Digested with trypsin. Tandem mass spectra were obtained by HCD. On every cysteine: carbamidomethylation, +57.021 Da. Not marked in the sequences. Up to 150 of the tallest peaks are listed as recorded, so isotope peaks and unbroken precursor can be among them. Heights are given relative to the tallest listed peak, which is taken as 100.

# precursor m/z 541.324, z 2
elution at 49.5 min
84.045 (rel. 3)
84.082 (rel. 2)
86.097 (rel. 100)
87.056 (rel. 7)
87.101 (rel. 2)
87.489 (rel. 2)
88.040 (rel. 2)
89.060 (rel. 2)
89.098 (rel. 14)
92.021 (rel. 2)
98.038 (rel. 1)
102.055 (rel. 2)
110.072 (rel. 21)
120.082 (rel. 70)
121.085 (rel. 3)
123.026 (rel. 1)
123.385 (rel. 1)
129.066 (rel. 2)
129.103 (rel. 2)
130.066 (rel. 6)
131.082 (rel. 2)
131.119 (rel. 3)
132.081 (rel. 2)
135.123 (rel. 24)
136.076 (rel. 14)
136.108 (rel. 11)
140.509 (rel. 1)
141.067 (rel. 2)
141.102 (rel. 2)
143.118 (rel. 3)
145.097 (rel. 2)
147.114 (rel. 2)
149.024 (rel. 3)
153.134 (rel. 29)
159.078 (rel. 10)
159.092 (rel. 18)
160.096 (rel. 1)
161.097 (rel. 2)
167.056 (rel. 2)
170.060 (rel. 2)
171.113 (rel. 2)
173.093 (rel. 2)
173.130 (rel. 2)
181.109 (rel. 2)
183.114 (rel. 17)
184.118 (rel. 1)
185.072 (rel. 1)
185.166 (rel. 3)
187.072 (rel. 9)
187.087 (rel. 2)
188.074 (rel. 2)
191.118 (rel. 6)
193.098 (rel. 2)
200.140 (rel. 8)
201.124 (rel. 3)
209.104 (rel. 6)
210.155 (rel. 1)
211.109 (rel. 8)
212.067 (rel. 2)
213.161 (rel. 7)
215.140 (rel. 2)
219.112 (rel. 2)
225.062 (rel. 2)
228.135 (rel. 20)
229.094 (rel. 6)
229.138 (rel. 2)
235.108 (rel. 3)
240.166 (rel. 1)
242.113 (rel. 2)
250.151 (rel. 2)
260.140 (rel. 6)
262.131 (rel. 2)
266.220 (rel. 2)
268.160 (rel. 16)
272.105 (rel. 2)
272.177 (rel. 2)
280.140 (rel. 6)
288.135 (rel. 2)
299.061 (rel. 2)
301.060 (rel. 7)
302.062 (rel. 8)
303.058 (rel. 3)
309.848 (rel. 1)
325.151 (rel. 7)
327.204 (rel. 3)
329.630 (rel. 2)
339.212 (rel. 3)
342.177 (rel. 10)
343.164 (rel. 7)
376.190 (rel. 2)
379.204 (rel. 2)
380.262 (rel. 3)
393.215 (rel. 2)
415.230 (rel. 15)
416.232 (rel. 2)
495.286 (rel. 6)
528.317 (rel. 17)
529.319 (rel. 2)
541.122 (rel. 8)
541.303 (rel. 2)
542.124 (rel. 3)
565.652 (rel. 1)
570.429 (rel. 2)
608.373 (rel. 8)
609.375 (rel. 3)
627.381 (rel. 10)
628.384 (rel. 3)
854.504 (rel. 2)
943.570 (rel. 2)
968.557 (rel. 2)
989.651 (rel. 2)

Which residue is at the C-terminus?
It is lysine (K).

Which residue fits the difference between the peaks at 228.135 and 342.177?
Subtraction gives 114.042, which matches the residue mass of asparagine (N) (114.043).

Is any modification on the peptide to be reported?
Yes. Present: a heavy SILAC label on K9.

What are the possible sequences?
{"LNNLVLFDK(+6.02)": "99%"}

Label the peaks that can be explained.
immonium L/I = 86.097, immonium N = 87.056, immonium L/I isotope = 87.101, immonium D = 88.040, immonium F = 120.082, immonium F isotope = 121.085, y1-18 = 135.123, y1-17 = 136.108, y1 = 153.134, int LV-28 = 185.166, a2 = 200.140, b2-17 = 211.109, int LV = 213.161, b2 = 228.135, int NN = 229.094, b2 isotope = 229.138, y2-18 = 250.151, y2 = 268.160, b3-17 = 325.151, int NLV = 327.204, b3 = 342.177, int LFD = 376.190, y3 = 415.230, y3 isotope = 416.232, y4 = 528.317, y4 isotope = 529.319, y5 = 627.381, y5 isotope = 628.384, y7 = 854.504, y8 = 968.557

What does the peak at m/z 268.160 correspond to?
The peak at m/z 268.160 is assigned to y2, which represents the last 2 residues (DK), charge 1+.

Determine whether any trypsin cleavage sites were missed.
Missed cleavages: none.

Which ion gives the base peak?
The peak at m/z 86.097 is assigned to immonium L/I, which represents the immonium ion of leucine or isoleucine.

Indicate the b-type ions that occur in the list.
b2 and b3.